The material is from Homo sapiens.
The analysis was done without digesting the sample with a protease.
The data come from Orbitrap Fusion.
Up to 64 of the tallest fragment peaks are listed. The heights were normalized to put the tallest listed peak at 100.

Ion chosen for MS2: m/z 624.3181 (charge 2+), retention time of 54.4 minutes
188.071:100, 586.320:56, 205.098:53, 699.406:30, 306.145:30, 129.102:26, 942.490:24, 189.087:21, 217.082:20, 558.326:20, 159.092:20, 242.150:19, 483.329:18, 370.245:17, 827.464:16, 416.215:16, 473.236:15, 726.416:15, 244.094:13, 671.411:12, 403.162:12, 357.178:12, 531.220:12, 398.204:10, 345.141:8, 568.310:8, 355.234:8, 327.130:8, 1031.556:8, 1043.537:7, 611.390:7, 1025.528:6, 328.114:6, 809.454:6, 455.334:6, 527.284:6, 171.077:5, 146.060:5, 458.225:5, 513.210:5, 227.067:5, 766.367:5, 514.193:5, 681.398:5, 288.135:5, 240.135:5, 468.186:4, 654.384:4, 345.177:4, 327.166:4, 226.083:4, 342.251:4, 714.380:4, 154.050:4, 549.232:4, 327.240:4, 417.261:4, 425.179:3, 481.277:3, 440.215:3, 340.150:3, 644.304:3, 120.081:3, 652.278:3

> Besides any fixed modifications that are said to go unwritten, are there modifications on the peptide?
No, there is none to report.

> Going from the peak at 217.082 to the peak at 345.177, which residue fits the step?
Here the gap is 128.095, a match for lysine (K) with its residue mass of 128.095.

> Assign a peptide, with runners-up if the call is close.
SEKAGIIQDTW
P(correct): 0.99

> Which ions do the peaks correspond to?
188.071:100 [none], 586.320:56 [b6], 205.098:53 [y1], 699.406:30 [b7], 306.145:30 [y2], 129.102:26 [none], 942.490:24 [b9], 189.087:21 [a2], 217.082:20 [b2], 558.326:20 [a6], 159.092:20 [Imm-W], 242.150:19 [int IQ], 483.329:18 [none], 370.245:17 [int KAGI], 827.464:16 [b8], 416.215:16 [b4], 473.236:15 [b5], 726.416:15 [none], 244.094:13 [int QD], 671.411:12 [a7], 403.162:12 [y3-H2O], 357.178:12 [int IQD], 531.220:12 [y4-H2O], 398.204:10 [b4-H2O], 345.141:8 [int QDT], 568.310:8 [b6-H2O], 355.234:8 [int IIQ], 327.130:8 [int QDT-H2O], 1031.556:8 [y9], 1043.537:7 [b10], 611.390:7 [none], 1025.528:6 [b10-H2O], 328.114:6 [none], 809.454:6 [b8-H2O], 455.334:6 [none], 527.284:6 [none], 171.077:5 [none], 146.060:5 [none], 458.225:5 [int IQDT], 513.210:5 [none], 227.067:5 [none], 766.367:5 [none], 514.193:5 [none], 681.398:5 [b7-H2O], 288.135:5 [y2-H2O], 240.135:5 [none], 468.186:4 [none], 654.384:4 [none], 345.177:4 [b3], 327.166:4 [b3-H2O], 226.083:4 [none], 342.251:4 [none], 714.380:4 [none], 154.050:4 [none], 549.232:4 [y4], 327.240:4 [none], 417.261:4 [none], 425.179:3 [none], 481.277:3 [none], 440.215:3 [none], 340.150:3 [none], 644.304:3 [y5-H2O], 120.081:3 [none], 652.278:3 [none]

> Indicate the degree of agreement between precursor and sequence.
The calculated m/z is 624.3170, so the error is +1.8 ppm.

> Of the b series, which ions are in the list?
b2, b3, b4, b5, b6, b7, b8, b9 and b10.

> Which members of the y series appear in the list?
y1, y2, y4 and y9.